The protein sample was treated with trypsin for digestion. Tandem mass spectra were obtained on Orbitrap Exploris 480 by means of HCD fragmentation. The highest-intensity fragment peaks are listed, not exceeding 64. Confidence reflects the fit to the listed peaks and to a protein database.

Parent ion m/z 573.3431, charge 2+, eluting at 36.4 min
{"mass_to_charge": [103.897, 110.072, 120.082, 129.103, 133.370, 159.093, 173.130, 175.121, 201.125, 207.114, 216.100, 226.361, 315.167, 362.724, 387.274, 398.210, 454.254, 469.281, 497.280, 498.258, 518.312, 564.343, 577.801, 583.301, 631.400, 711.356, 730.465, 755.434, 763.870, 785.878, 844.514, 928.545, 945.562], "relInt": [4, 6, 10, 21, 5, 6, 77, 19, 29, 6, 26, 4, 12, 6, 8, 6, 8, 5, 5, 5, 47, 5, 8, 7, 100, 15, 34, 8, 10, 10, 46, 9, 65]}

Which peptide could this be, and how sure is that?
SLTNVLMLVR
How sure: 99%

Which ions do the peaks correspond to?
631.400: y5
173.130: a2
945.562: y8
518.312: y4
844.514: y7
730.465: y6
201.125: b2
216.100: int(TN)
175.121: y1
315.167: int(TNV)
387.274: y3
398.210: b4-H2O
498.258: b5-NH3
564.343: precursor-H2O^2
497.280: b5-H2O

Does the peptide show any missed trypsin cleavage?
No site was missed.

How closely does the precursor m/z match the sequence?
By calculation the m/z is 573.3392, which means an error of +6.8 ppm.

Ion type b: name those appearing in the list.
b2.